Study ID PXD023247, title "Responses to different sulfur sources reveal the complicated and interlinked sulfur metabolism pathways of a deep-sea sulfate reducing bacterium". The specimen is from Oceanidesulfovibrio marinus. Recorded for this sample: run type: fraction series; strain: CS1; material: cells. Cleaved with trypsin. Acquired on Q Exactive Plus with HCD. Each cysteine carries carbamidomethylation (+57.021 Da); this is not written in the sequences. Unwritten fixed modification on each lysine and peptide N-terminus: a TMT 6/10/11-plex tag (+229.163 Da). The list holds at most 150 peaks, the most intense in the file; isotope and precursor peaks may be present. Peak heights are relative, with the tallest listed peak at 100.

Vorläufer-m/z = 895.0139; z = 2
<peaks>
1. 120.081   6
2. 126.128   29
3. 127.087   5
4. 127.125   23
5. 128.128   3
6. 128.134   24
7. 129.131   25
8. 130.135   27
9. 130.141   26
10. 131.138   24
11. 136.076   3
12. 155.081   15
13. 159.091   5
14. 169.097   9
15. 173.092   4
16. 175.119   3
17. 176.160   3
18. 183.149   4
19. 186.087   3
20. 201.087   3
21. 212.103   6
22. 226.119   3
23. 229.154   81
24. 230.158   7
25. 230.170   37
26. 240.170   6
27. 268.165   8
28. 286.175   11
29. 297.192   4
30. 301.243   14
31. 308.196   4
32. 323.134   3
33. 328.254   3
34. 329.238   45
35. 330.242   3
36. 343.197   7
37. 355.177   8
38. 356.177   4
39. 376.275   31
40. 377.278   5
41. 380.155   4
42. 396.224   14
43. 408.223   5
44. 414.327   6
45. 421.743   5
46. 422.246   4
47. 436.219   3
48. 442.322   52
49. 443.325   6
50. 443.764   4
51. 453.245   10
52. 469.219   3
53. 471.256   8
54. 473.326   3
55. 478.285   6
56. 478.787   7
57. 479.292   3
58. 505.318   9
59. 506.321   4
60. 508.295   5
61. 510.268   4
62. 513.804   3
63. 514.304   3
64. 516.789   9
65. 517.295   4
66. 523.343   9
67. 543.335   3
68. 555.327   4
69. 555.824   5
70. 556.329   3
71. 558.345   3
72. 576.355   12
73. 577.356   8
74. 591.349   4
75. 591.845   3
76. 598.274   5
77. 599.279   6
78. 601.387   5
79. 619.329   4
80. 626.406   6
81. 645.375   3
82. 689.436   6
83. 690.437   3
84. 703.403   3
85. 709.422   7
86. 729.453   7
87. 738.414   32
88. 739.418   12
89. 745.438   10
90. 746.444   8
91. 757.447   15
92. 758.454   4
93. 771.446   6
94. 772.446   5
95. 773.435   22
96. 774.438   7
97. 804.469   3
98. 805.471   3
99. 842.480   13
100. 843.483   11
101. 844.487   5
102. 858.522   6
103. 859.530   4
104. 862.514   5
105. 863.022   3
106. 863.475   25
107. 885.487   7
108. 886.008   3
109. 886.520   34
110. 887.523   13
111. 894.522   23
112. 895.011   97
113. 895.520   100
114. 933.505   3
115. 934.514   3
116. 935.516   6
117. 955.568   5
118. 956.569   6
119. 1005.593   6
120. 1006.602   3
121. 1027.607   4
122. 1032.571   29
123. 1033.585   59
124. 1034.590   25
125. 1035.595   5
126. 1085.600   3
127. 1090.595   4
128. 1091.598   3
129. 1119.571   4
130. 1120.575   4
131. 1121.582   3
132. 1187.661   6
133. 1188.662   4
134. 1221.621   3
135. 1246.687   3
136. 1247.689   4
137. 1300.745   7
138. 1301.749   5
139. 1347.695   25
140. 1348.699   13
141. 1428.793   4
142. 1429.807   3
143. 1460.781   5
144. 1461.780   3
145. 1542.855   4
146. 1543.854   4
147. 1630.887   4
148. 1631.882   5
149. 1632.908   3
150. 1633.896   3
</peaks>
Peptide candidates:
* VLPSMPPEWFK: firm, 99%
PTMs: only the fixed ones | Molecular formula: C81[13C]8H135N15[15N]2O19S | Monoisotopic mass: 1788.0050 Da | Precursor mass error: +4.6 ppm | Cleavages seen: 8 of 10 | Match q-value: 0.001 | Protein: 2-oxoacid:acceptor oxidoreductase subunit alpha (DQK91_11445, A0A6P1ZJ53) | Organism: Oceanidesulfovibrio marinus
Interpreted peaks:
ion	m/z
p++ isotope	895.520
p++	895.011
b2	442.322
b1	329.238
whole tag	230.170
y1	376.275
y6	1032.571
tag reporter	126.128
tag reporter	130.135
tag reporter	130.141
tag reporter	129.131
y9	1347.695
tag reporter	131.138
tag reporter	128.134
tag reporter	127.125
b5	757.447
a1	301.243
y9 isotope	1348.699
y6++	516.789
y2	523.343
y3	709.422
a5	729.453
y5	935.516
imm F	120.081
b4	626.406
b2 isotope	443.325
a2	414.327
y1 isotope	377.278
imm W	159.091
y10	1460.781
y6++ isotope	517.295
b5 isotope	758.454
b1 isotope	330.242
y10 isotope	1461.780
tag reporter	128.128
p-H2O++	886.008